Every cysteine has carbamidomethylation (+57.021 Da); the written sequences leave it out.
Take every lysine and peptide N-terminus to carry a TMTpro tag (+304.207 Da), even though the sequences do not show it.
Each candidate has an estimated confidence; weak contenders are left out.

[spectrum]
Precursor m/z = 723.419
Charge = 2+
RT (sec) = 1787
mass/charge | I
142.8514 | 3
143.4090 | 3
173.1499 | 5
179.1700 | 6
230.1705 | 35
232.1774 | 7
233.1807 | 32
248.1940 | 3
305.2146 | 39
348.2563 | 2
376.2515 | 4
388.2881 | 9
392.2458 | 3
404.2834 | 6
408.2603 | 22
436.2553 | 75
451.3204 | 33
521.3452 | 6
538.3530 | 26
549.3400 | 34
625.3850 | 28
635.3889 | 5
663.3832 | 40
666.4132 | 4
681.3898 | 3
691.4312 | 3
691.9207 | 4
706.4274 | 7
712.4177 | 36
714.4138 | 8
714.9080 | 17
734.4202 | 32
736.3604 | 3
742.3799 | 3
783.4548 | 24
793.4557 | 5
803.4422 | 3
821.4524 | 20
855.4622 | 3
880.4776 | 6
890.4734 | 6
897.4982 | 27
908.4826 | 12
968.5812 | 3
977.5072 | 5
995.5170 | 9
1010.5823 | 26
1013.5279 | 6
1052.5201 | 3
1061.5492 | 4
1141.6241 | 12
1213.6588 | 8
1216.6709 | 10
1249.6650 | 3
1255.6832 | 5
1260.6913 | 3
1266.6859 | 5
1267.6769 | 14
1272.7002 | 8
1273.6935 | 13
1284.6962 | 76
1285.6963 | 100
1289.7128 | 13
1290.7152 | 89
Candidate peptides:
1. MLNASSSK (99%)
PTMs: only the fixed ones | Molecular formula: C49[13C]14H110N12[15N]4O19S | Explained intensity: 52% | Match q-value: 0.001 | Neutral mass: 1444.823 Da | Cleavage: one end was not made by the enzyme
Peak assignments: intact tag = 305.2146 | a1 = 408.2603 | b1 = 436.2553 | y1 = 451.3204 | a2 = 521.3452 | y2 = 538.3530 | b2 = 549.3400 | y3 = 625.3850 | a3 = 635.3889 | b3 = 663.3832 | a4 = 706.4274 | y4 = 712.4177 | parent-H2O++ = 714.4138 | parent-NH3++ = 714.9080 | b4 = 734.4202 | y5 = 783.4548 | a5 = 793.4557 | b5-H2O = 803.4422 | b5 = 821.4524 | y6-NH3 = 880.4776 | b6-H2O = 890.4734 | y6 = 897.4982 | b6 = 908.4826 | b7-H2O = 977.5072 | b7 = 995.5170 | y7 = 1010.5823

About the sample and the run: Material from Homo sapiens was analysed. The sample: material: cells; health: childhood B cell precursor acute lymphoblastic leukemia; extract: soluble protein after heat treatment; fraction: 57. The peptides result from digestion with trypsin. Run on Q Exactive HF, fragmented with HCD.